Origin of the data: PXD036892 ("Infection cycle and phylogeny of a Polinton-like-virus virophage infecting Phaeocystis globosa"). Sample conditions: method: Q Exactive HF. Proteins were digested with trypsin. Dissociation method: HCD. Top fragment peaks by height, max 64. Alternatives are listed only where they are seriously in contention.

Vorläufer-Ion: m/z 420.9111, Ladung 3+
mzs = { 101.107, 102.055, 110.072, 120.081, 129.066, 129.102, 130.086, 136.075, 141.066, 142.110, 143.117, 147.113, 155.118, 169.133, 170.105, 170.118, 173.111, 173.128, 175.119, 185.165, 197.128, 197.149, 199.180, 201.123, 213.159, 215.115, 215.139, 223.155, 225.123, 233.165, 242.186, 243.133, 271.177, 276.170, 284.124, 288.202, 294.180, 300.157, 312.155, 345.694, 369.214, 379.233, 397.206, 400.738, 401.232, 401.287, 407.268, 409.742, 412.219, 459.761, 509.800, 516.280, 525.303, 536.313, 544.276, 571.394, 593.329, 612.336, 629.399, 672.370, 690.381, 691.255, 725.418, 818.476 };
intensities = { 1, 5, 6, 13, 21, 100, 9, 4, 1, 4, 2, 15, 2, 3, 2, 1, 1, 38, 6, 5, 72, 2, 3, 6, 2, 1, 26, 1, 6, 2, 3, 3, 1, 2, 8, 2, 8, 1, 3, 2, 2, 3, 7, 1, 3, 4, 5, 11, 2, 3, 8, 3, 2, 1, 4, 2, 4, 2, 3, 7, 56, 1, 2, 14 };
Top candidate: EISIKPGELFK
Conf.: 0.99
Lower-ranked matches: none
Modifications: none; Mass error: -0.8 ppm; Intensity explained: 60%; Backbone bonds with an ion: 8 of 10; Order taken from the database: E1-I2, S3-I4
What each peak is: 101.107: immonium K, 102.055: a(1), 120.081: immonium F, 129.102: y(1)-H2O, 130.086: y(1)-NH3, 147.113: y(1), 215.139: a(2), 225.123: b(2)-H2O, 243.133: b(2), 276.170: y(2)-H2O, 284.124: int. PGE, 294.180: y(2), 300.157: int. GEL, 312.155: b(3)-H2O, 345.694: y(6)++, 397.206: int. PGEL, 400.738: y(7)-H2O++, 401.232: y(7)-NH3++, 407.268: y(3), 409.742: y(7)++, 412.219: int. KPGE, 509.800: y(9)++, 536.313: y(4), 544.276: int. PGELF, 593.329: y(5), 672.370: y(6)-H2O, 690.381: y(6), 725.418: b(7), 818.476: y(7)